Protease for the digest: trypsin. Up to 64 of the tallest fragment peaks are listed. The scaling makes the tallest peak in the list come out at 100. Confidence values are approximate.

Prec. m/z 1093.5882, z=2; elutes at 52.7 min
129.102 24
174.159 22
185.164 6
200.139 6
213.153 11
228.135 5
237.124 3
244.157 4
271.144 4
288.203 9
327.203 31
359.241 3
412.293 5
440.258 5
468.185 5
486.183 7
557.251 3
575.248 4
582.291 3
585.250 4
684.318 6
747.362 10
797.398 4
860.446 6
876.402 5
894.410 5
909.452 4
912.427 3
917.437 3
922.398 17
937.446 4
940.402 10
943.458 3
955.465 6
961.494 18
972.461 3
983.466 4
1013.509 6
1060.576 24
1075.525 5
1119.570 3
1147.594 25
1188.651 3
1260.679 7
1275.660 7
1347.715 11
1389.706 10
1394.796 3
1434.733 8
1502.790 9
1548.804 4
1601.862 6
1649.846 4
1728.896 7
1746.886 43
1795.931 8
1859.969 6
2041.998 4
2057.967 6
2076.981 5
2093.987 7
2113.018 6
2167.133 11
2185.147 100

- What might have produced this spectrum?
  {"VLNLPTNSSISVTLSQEDLR": "99%"}

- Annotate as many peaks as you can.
  y2: 288.203
y6: 747.362
y7: 860.446
y8: 961.494
y10: 1147.594
y11: 1260.679
y12: 1347.715
y13: 1434.733
y15: 1649.846
y16: 1746.886
y17: 1859.969
b3: 327.203
a2: 185.164

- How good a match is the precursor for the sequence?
  Expected m/z 1093.5868; deviation +1.3 ppm.

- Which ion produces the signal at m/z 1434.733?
  Identity of m/z 1434.733: y13 - the last 13 residues (SSISVTLSQEDLR), charge 1+.

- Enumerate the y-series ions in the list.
  y2, y6, y7, y8, y10, y11, y12, y13, y15, y16 and y17.

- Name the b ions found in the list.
  b3.